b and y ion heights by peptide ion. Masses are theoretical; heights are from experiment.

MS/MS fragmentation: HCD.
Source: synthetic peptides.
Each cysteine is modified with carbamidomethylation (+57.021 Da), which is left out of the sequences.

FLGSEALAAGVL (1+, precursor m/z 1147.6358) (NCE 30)
231.170 40 y2
261.160 330 b2
318.181 220 b3
359.229 50 y4
405.213 120 b4
534.256 210 b5
605.293 999 b6
718.377 609 b7
789.414 539 b8
860.451 210 b9
917.473 360 b10
1016.541 70 b11

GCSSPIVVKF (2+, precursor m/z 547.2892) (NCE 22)
166.086 90 y1
218.059 649 b2
294.181 889 y2
305.091 110 b3
351.731 40 y6 2+
392.123 80 b4
393.250 240 y3
464.750 40 b9 2+
492.318 140 y4
518.778 90 y9 2+
602.260 70 b6
605.402 20 y5
701.329 180 b7
702.455 450 y6
789.487 270 y7
800.397 460 b8
876.519 999 y8
928.492 30 b9

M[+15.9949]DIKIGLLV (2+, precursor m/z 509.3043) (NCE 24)
118.086 370 y1
231.170 426 y2
263.070 148 b2
376.154 204 b3
394.223 204 b7 2+
450.765 592 b8 2+
504.249 19 b4
514.360 37 y5
617.333 74 b5
642.455 204 y6
674.354 55 b6
755.539 166 y7
787.438 999 b7
870.566 74 y8
900.522 574 b8

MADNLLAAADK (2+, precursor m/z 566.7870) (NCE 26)
147.113 50 y1
203.085 420 b2
262.140 100 y2
318.112 140 b3
333.177 140 y3
404.214 200 y4
432.155 90 b4
475.251 450 y5
501.267 30 y10 2+
545.239 180 b5
588.335 819 y6
658.323 60 b6
701.419 200 y7
729.360 20 b7
800.397 20 b8
815.462 240 y8
871.434 30 b9
930.489 999 y9
1001.526 599 y10

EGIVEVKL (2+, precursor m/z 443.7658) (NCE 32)
132.102 320 y1
187.071 210 b2
260.197 999 y2
294.192 100 y5 2+
300.155 90 b3
359.265 480 y3
399.224 70 b4
488.308 539 y4
528.266 20 b5
587.376 599 y5
700.460 40 y6
757.482 70 y7

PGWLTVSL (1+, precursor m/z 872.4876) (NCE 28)
155.081 50 b2
219.134 70 y2
341.161 999 b3
454.245 799 b4
555.293 669 b5
654.361 549 b6
741.393 270 b7

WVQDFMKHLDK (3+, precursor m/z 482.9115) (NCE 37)
147.113 859 y1
256.645 40 y4 2+
262.140 879 y2
286.155 180 b2
375.224 519 y3
386.213 60 y6 2+
459.747 140 y7 2+
512.283 999 y4
517.260 130 y8 2+
581.290 80 y9 2+
630.824 90 y10 2+
640.378 500 y5
771.418 340 y6
918.487 280 y7
1033.514 380 y8

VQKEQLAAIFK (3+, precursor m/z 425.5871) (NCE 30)
147.113 418 y1
228.134 173 b2
294.181 999 y2
356.229 10 b3
363.711 20 b6 2+
399.229 20 b7 2+
407.265 255 y3
478.302 489 y4
485.272 31 b4
524.313 347 y9 2+
549.340 642 y5
588.343 102 y10 2+
613.330 112 b5
662.424 296 y6
790.482 153 y7
868.489 61 b8
919.525 336 y8